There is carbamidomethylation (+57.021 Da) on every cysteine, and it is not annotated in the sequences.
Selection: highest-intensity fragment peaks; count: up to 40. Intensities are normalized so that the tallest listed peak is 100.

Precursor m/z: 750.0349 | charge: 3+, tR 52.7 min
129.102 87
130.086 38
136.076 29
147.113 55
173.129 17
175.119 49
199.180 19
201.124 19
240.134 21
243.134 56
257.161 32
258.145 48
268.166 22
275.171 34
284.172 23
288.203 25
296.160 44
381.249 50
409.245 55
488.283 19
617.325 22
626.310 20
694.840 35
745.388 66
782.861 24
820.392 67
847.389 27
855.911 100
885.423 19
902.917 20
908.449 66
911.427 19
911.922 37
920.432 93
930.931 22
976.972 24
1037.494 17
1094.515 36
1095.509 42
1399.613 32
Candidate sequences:
* [-17.0265]-QALLEAGGHHRPEFSSCLQK - almost certain, 99%
Modifications: cyclisation to pyroglutamate on the N-terminus; Monoisotopic mass: 2247.0855 Da; Backbone bonds with an ion: 10 of 19; Protein's organism: Homo sapiens
Ion assignments: 129.10: y1-H2O; 130.09: y1-NH3; 147.11: y1; 243.13: internal-LE; 257.16: y2-H2O; 258.15: y2-NH3; 268.17: a3; 275.17: y2; 296.16: b3; 381.25: a4; 409.25: b4; 626.31: y10(2+); 694.84: y11(2+); 820.39: y14(2+); 847.39: y15-NH3(2+); 855.91: y15(2+); 911.43: y16-H2O(2+); 911.92: y16-NH3(2+); 920.43: y16(2+); 930.93: b17(2+); 976.97: y17(2+); 1095.51: y9

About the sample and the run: Material from Homo sapiens was analysed. Experimental condition: clinical group: histologically normal; time: fetal; material: liver; extract: basic reversed-phase peptide fractionation; method: basic reversed-phase fractionation, LTQ Orbitrap Elite; fraction: 08. Fragmentation technique: HCD.